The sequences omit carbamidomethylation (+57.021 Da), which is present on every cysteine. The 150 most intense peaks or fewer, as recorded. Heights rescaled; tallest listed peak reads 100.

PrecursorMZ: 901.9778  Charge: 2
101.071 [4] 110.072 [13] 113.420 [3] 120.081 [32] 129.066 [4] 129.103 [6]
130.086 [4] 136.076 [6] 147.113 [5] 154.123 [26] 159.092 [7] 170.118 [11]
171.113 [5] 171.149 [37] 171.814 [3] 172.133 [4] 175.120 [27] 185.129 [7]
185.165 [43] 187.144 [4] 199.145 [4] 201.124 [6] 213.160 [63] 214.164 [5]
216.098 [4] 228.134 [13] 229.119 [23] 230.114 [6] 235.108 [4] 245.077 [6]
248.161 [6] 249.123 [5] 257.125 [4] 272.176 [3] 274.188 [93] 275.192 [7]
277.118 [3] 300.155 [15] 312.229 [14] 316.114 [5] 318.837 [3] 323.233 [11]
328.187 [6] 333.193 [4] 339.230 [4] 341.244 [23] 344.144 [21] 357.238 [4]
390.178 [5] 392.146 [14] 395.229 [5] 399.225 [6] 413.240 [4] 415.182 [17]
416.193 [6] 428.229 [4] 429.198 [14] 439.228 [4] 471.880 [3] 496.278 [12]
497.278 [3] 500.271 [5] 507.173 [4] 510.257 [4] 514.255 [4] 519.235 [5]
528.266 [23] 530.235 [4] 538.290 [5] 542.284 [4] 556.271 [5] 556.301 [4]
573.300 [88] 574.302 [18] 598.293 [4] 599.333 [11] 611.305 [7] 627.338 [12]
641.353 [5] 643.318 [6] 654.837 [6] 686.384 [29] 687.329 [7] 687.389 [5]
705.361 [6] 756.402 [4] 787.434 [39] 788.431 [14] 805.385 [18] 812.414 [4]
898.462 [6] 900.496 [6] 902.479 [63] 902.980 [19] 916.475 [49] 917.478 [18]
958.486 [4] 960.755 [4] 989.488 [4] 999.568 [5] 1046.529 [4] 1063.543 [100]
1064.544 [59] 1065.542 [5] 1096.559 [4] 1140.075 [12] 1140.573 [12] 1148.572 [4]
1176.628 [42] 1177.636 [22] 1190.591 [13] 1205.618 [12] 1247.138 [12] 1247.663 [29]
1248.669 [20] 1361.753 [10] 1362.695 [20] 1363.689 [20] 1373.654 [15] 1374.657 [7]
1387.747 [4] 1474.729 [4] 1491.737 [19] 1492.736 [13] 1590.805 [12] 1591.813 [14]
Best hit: LVVEDALFETLPSDVR
Est. probability: 99%
Modifications: none | Elemental formula: C81H131N19O27 | Calculated monoisotopic mass: 1801.9462 Da | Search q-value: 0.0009 | Neutral mass: 1801.941 Da | Peptide ends: one end was not made by the enzyme
Ions assigned:
175.120 y1
274.188 y2
573.300 y5
686.384 y6
787.434 y7
916.475 y8
1063.543 y9
1176.628 y10
1247.663 y11
1362.695 y12
1491.737 y13
1590.805 y14
213.160 b2
312.229 b3
556.301 b5
627.338 b6
556.271 y5-NH3
898.462 y8-H2O
538.290 b5-H2O
185.165 a2
171.149 int(VV-CO)
185.129 int(AL)
199.145 int(VV)
201.124 int(VE-CO)
229.119 int(VE)
245.077 int(ED)
249.123 int(FE-CO)
277.118 int(FE)
300.155 int(DAL)
316.114 int(EDA)
328.187 int(VVE)
344.144 int(VED)
399.225 int(TLPS)
415.182 int(VEDA)
429.198 int(EDAL)
120.081 immonium F
214.164 b2 M+1
275.192 y2 M+1
574.302 y5 M+1
687.389 y6 M+1
788.431 y7 M+1
917.478 y8 M+1
1064.544 y9 M+1
1065.542 y9 M+2
1177.636 y10 M+1
1248.669 y11 M+1
1363.689 y12 M+1
1492.736 y13 M+1
1591.813 y14 M+1

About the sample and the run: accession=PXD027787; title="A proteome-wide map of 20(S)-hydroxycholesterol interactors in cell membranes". Sample origin: Mus musculus. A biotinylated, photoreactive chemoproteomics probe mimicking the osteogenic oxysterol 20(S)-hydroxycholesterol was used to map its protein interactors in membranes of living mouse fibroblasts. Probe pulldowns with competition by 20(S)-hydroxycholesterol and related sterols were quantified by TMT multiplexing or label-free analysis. Conditions of this sample: strain: NIH3T3; material: cell lysate; extract: biotinylated 20(S)-hydroxycholesterol probe pulldown. Digestion of the proteins employed trypsin. Fragmentation technique: HCD.